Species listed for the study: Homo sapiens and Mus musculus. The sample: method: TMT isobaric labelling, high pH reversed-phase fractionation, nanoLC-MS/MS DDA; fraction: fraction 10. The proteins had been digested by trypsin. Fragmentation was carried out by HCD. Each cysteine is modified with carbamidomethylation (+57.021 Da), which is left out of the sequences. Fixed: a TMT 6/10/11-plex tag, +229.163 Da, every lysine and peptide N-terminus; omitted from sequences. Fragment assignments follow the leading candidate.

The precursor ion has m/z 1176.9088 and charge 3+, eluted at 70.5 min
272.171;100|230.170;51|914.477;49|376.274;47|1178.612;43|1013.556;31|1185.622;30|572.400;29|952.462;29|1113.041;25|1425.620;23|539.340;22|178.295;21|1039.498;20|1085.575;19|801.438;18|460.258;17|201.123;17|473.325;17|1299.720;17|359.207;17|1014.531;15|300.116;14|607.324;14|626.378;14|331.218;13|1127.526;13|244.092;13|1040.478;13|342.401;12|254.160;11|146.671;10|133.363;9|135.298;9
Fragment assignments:
201.12 int TV
230.17 whole tag
244.09 int QD
331.22 b1
376.27 y1
460.26 b2
539.34 y2
607.32 b3
626.38 y3
914.48 y6
952.46 b7
1013.56 y7
1039.50 b8
1085.58 y19-NH3^2+
1185.62 y9
1425.62 b12-H2O
Best hit: TEFSGSNSSSETVLSSSAQDITAVNSSSYK
Probability correct: 90%
Competing matches: none in contention
Modifications: only the fixed ones
Chemical formula: C142[13C]8H240N36[15N]2O59
Mass error: -3.1 ppm
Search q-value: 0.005
Measured neutral mass: 3527.705 Da
Order not shown by the fragments: S4-N7, S9-I21, T22-A23, N25-S27